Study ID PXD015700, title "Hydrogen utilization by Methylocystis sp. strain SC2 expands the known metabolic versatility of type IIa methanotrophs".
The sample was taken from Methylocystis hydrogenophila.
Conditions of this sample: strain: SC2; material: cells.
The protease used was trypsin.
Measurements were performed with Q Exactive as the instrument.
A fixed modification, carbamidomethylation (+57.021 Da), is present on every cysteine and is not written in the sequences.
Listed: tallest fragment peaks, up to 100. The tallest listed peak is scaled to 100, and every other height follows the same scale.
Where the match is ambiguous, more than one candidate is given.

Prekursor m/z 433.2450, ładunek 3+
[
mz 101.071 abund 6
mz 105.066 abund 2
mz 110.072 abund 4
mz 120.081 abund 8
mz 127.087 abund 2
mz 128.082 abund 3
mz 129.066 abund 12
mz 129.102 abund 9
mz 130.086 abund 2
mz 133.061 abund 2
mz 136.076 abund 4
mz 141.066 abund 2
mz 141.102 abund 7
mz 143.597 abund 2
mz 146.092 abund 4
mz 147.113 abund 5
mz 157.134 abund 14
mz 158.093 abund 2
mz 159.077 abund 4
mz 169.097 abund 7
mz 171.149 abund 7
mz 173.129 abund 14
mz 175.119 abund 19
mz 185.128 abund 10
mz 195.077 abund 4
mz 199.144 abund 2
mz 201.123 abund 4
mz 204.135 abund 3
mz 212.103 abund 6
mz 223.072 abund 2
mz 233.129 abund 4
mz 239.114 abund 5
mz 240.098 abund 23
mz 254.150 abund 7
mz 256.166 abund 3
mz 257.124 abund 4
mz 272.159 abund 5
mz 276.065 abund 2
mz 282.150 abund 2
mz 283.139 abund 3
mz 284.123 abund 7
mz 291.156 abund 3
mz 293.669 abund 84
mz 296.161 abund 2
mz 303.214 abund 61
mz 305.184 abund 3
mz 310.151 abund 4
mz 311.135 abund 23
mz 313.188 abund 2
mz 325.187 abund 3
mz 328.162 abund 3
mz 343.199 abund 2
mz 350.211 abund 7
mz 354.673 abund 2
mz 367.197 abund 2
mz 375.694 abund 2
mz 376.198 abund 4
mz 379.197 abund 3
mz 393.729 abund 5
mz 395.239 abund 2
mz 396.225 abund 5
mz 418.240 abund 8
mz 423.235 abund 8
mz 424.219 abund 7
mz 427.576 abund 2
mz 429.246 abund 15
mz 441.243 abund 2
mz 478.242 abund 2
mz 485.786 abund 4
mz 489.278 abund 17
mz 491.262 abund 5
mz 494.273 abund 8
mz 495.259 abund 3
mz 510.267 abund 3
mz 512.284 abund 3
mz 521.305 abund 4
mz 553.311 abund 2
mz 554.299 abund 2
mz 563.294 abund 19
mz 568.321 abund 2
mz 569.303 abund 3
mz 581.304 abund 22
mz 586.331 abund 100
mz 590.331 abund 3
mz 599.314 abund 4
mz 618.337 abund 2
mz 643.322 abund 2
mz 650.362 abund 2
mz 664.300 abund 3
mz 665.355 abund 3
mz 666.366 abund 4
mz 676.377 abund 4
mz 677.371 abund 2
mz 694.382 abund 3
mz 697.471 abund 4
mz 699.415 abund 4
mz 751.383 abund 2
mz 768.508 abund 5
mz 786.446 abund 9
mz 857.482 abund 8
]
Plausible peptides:
- QQALASLPADKR (confidence 0.99)
Modifications: none; Error: -1.4 ppm; Observed mass: 1296.713 Da
Fragment matches:
175.119: y1
303.214: y2
418.240: y3
489.278: y4
586.331: y5
293.669: y5(2+)
699.415: y6
350.211: y6(2+)
786.446: y7
393.729: y7(2+)
857.482: y8
429.246: y8(2+)
485.786: y9(2+)
521.305: y10(2+)
257.124: b2
328.162: b3
441.243: b4
512.284: b5
599.314: b6
158.093: y1-NH3
143.597: y2-NH3(2+)
568.321: y5-H2O
569.303: y5-NH3
239.114: b2-H2O
240.098: b2-NH3
310.151: b3-H2O
311.135: b3-NH3
423.235: b4-H2O
424.219: b4-NH3
494.273: b5-H2O
495.259: b5-NH3
581.304: b6-H2O
694.382: b7-H2O
101.071: a1
141.066: int. AS-H2O
141.102: int. PA-CO
157.134: int. AL-CO
159.077: int. AS
169.097: int. PA
173.129: int. SL-CO
185.128: int. AL
201.123: int. SL
254.150: int. LAS-H2O
256.166: int. ALA
272.159: int. LAS
284.123: int. PAD
313.188: int. QAL
343.199: int. ALAS